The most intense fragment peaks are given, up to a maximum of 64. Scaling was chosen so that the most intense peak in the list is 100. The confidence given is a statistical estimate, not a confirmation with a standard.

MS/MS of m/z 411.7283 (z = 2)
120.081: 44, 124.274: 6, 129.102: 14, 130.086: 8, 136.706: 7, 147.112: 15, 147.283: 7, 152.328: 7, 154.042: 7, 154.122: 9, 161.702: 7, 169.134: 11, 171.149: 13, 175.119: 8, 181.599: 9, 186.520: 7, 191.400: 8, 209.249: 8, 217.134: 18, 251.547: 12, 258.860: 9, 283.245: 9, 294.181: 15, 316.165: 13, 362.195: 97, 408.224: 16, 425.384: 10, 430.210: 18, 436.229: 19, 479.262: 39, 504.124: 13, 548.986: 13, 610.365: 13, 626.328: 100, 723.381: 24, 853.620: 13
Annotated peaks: y1+ 147.112, y2+ 294.181, y3+ 408.224, y4+ 479.262, y5+ 626.328, y6+ 723.381, y6++ 362.195, y1-H2O+ 129.102, y1-NH3+ 130.086, a2+ 169.134, internal-PFA 316.165, internal-PFAN 430.210, Imm-F 120.081
Candidate: VPFANFK, 0.99
Elemental formula: C41H59N9O9; Error: -1.9 ppm; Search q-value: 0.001; Protein: Membrane protein insertase YidC (yidC, A0A2K8UGD0); Residues: 250-256; Species: Candidatus Thiodictyon

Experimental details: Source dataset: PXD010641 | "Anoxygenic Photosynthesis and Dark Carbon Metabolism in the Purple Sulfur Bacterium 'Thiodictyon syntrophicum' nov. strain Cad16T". The sample under study is from Candidatus Thiodictyon syntrophicum str. Cad16. Cell pellets lysed in sodium deoxycholate, sonicated, digested with iST kit; nanoLC C18 column, Q Exactive DDA, label-free quantification with MaxQuant. Sample conditions: strain: Cad16T; genome: GCA_002813775.1; material: cells from in situ dialysis bag culture; medium: autotrophic Pfennig's medium II; setting: Lake Cadagno chemocline, in situ. Proteins were subjected to digestion with trypsin. Data were collected with HCD fragmentation on Q Exactive.